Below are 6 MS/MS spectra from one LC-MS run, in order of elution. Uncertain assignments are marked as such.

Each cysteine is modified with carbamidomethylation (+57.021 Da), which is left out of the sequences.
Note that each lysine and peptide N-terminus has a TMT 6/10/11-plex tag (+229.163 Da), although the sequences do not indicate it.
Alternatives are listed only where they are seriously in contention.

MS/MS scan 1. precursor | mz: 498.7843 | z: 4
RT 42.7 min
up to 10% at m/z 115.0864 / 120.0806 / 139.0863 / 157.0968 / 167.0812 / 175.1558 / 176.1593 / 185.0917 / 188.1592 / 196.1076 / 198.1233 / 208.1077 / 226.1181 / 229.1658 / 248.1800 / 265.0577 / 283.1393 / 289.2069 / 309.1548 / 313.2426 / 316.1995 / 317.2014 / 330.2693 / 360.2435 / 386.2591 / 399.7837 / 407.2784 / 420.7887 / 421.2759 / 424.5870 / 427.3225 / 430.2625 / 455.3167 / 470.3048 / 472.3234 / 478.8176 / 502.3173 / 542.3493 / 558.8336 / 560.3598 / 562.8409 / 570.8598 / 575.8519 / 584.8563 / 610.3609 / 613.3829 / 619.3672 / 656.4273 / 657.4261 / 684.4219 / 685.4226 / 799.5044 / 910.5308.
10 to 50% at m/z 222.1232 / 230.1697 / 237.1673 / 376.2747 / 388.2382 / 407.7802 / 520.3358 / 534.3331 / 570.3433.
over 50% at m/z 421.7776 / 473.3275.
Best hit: SAPKPQTS(+79.97)PSPK (0.80); alternatively SAPKPQT(+79.97)SPSPK (0.15)
The doubt is over which residue is modified.
Marked peaks under the best match: {"421.78": "b4++", "473.33": "y2+", "230.17": "intact tag", "376.27": "y1+", "534.33": "b6++", "388.24": "b2+", "237.17": "y2++", "317.20": "b1+", "167.08": "int PS-H2O", "560.36": "y3+", "226.12": "int PQ", "619.37": "b8-H3PO4++", "455.32": "y2-H2O+", "157.10": "int PS-CO", "360.24": "a2+", "684.42": "int KPQT", "575.85": "b7-H2O++", "198.12": "int PQ-CO", "542.35": "y3-H2O+", "185.09": "int PS", "289.21": "a1+", "470.30": "b5++", "584.86": "b7++", "265.06": "int S(+79.97)P"}

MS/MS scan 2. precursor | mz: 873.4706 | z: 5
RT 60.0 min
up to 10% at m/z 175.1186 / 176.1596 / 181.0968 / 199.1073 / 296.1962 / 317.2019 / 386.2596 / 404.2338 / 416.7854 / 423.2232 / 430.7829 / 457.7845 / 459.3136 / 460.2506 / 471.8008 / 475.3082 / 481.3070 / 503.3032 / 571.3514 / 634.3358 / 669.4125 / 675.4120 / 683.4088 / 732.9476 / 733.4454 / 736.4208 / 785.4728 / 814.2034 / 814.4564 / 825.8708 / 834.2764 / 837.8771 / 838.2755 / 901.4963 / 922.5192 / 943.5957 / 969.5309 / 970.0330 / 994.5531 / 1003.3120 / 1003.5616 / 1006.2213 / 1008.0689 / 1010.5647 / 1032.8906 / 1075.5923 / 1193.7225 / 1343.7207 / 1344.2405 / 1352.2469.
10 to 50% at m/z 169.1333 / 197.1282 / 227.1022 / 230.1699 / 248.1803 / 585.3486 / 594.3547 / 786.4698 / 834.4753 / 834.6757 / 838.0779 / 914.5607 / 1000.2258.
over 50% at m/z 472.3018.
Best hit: SSVKT(+79.97)PEPVVPTAPELRPSTSTDRPVT(+79.97)PKPTSR at M+1 (0.90)
Marked peaks: {"472.30": "b5-H3PO4++", "914.56": "y6+", "230.17": "intact tag", "585.35": "b7-H3PO4++", "683.41": "b9-H3PO4++", "430.78": "b4++", "733.45": "b10-H3PO4++ M+1", "732.95": "b10-H3PO4++", "634.34": "b7++", "404.23": "b2+", "460.25": "y4+", "943.60": "b5-H3PO4+", "970.03": "y16-H3PO4++ M+1", "296.20": "int PVV", "457.78": "y6++", "503.30": "b3+", "317.20": "b1+", "175.12": "y1+", "1193.72": "y9-H3PO4+", "675.41": "y10-H3PO4++", "969.53": "y16-H3PO4++", "423.22": "int PEPV", "475.31": "a3+"}

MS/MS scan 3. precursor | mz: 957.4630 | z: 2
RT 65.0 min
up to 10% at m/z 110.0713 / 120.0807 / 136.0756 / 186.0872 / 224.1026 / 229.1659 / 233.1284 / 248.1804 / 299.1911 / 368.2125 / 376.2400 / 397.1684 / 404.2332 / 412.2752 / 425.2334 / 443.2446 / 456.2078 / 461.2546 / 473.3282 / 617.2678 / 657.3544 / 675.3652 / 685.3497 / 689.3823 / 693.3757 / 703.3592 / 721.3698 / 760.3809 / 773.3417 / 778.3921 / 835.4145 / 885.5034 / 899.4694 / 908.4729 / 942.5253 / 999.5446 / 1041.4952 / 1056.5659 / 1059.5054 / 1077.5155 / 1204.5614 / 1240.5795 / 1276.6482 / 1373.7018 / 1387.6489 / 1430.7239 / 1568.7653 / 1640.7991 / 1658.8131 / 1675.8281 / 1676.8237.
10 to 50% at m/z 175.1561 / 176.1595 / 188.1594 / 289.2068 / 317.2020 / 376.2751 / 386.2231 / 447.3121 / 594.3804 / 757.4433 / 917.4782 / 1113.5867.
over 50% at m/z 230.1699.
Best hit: S(+79.97)SGPYGGGGQYFAK (0.55); alternatively SS(+79.97)GPYGGGGQYFAK (0.45)
The doubt is over which residue is modified.
Marked peaks under the best match: {"230.17": "intact tag", "376.28": "y1+", "386.22": "b2-H3PO4+", "447.31": "y2+", "594.38": "y3+", "757.44": "y4+", "1113.59": "y9+", "443.24": "b3-H3PO4+", "1056.57": "y8+", "908.47": "parent-H3PO4++", "136.08": "immonium Y", "999.54": "y7+", "1430.72": "y12+", "942.53": "y6+", "1373.70": "y11+", "1059.51": "b10-H3PO4+", "397.17": "b1+", "703.36": "b5-H3PO4+", "760.38": "b6-H3PO4+", "120.08": "immonium F", "885.50": "y5+", "456.21": "a2+", "1276.65": "y10+"}

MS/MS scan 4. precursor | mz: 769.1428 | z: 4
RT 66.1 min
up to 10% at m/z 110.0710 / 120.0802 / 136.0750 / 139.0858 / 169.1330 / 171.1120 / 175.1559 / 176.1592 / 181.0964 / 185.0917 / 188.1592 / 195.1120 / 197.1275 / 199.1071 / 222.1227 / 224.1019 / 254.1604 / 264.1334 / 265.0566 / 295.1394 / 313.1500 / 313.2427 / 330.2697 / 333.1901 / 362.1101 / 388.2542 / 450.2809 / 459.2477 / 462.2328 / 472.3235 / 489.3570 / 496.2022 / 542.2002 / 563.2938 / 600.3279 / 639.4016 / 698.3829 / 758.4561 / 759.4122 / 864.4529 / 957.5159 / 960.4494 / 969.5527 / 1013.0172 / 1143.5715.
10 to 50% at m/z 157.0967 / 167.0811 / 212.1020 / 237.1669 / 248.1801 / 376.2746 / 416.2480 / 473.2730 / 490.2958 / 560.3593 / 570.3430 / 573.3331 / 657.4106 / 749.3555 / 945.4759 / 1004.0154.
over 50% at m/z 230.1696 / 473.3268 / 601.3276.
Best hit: WGQPPS(+79.97)PTPVPRPPDADPNTPSPK (0.75); alternatively WGQPPSPT(+79.97)PVPRPPDADPNTPSPK (0.25)
The doubt is over which residue is modified.
Marked peaks under the best match: {"473.33": "y2+", "601.33": "b3+", "230.17": "intact tag", "376.27": "y1+", "657.41": "y4+", "573.33": "a3+", "473.27": "b2+", "560.36": "y3+", "237.17": "y2++", "157.10": "int PS-CO", "167.08": "int PS-H2O", "212.10": "int PN", "1004.02": "b17-H3PO4++", "416.25": "b1+", "169.13": "int PV-CO", "185.09": "int PS", "864.45": "b6-H3PO4+", "496.20": "int PPDAD", "254.16": "int PR", "698.38": "b4+", "639.40": "y4-H2O+", "171.11": "int PT-CO", "181.10": "int PT-H2O", "957.52": "y16++", "199.11": "int PT", "450.28": "int PVPR", "388.25": "a1+", "195.11": "int PP", "969.55": "y7+", "362.11": "int PPS(+79.97)", "313.15": "int PNT", "265.06": "int PS(+79.97)", "197.13": "int PV", "295.14": "int PNT-H2O", "563.29": "int PRPPD", "758.46": "y5+"}

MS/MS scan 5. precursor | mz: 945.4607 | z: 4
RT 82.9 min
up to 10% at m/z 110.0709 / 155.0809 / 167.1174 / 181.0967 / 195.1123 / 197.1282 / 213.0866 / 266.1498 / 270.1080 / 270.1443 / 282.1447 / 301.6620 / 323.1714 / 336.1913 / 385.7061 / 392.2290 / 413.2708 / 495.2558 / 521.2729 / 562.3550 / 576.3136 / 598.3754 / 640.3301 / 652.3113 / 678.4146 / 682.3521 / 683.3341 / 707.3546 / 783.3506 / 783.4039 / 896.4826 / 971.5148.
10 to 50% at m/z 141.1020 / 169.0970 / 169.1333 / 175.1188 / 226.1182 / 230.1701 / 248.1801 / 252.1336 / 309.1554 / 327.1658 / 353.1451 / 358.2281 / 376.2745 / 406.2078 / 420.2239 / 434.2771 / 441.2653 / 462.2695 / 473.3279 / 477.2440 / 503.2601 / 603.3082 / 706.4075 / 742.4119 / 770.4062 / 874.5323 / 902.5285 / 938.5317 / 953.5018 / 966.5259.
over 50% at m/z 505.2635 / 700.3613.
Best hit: GAM(+15.99)PPAPVPAGTPAPPGPATMMPDGTLGLT(+79.97)PPTTER at M+2 (0.85)
Marked peaks: {"700.36": "y6+", "505.26": "b3+", "770.41": "b6+", "966.53": "b8+", "252.13": "int PPG", "358.23": "b2+", "230.17": "intact tag", "441.27": "b3-CH4SO+", "175.12": "y1+", "902.53": "b8-CH4SO+", "938.53": "a8+", "226.12": "int PAG", "953.50": "y9-H3PO4+", "420.22": "int PAPPG", "327.17": "int PAGT", "706.41": "b6-CH4SO+", "603.31": "y5+", "742.41": "a6+", "462.27": "int PPAPV", "683.33": "y6-NH3+", "323.17": "int APPG", "266.15": "int PPA", "783.40": "y7-H3PO4+", "270.11": "int PDG", "521.27": "int PPGPAT", "896.48": "y8-H3PO4+", "682.35": "y6-H2O+", "495.26": "int PAGTPA", "270.14": "int TPA"}

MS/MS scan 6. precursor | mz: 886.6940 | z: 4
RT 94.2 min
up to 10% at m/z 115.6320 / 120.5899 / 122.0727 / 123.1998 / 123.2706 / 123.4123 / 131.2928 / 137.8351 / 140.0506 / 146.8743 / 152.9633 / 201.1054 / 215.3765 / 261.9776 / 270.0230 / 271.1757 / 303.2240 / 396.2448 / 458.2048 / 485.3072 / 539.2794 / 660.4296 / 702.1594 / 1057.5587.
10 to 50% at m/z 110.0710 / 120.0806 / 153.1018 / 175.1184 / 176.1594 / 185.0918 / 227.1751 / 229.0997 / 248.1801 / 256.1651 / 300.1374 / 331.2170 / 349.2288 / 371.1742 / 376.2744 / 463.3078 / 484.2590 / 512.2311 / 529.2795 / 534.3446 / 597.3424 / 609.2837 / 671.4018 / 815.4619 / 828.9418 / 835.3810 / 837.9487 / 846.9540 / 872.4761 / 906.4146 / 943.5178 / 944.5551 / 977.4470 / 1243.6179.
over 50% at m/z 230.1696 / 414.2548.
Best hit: TT(+79.97)PPEAAQN(+0.98)GQSPMAALILVADNAGGSHASK (0.65); alternatively TT(+79.97)PPEAAQNGQSPMAALILVADNAGGSHASK at M+1 (0.15)
The 1 Da shift has two readings: isotope or deamidation.
Marked peaks under the best match: {"414.25": "b2-H3PO4+", "230.17": "intact tag", "534.34": "y3+", "463.31": "y2+", "512.23": "b2+", "872.48": "y7+", "484.26": "int PMAAL", "300.14": "int PMA", "1243.62": "y11+", "331.22": "b1+", "371.17": "int PMAA", "671.40": "y4+", "376.27": "y1+", "609.28": "b3+", "229.10": "int PM", "815.46": "y6+", "597.34": "int PMAALI", "529.28": "y9++", "227.18": "int LI", "977.45": "b7+", "943.52": "y8+", "256.17": "int AAL", "906.41": "b6+", "110.07": "immonium H", "835.38": "b5+", "185.09": "int SP", "1057.56": "y9+", "303.22": "a1+", "201.11": "int PM-CO"}

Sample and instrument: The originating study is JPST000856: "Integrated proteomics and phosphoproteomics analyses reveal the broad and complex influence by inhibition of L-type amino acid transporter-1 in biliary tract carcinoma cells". Organism: Homo sapiens. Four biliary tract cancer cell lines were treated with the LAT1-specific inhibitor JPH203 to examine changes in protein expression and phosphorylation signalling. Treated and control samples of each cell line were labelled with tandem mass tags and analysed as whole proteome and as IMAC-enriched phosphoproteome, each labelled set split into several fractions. The peptides come from proteins digested with trypsin. Which instrument? Q Exactive.